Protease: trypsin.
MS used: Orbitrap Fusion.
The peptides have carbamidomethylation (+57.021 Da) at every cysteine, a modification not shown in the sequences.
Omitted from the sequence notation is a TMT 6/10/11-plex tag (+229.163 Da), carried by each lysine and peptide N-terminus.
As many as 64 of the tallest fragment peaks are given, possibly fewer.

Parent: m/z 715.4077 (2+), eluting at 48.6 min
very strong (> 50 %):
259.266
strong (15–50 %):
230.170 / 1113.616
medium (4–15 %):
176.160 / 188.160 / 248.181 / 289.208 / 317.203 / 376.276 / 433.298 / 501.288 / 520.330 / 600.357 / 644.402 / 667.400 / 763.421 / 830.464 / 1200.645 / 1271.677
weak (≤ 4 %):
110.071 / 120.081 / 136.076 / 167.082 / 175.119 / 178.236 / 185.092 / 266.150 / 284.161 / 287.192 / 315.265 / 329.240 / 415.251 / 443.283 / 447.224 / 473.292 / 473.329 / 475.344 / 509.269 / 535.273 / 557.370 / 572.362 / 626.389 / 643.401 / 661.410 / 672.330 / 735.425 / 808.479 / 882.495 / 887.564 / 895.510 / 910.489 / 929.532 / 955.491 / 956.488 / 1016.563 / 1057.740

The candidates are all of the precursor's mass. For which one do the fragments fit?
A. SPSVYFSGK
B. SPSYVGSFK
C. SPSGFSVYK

Option: A; peptide: SPSVYFSGK.

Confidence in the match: 99%
Annotated peaks: 230.170 -> intact tag, 1113.616 -> y8+, 317.203 -> b1+, 830.464 -> y5+, 667.400 -> y4+, 289.208 -> a1+, 520.330 -> y3+, 376.276 -> y1+, 501.288 -> b3+, 433.298 -> y2+, 763.421 -> b5+, 600.357 -> b4+, 572.362 -> a4+, 1016.563 -> y7+, 735.425 -> a5+, 266.150 -> int. PSV-H2O, 473.292 -> a3+, 929.532 -> y6+, 910.489 -> b6+, 136.076 -> imm(Y), 284.161 -> int. PSV, 447.224 -> int. PSVY, 120.081 -> imm(F), 882.495 -> a6+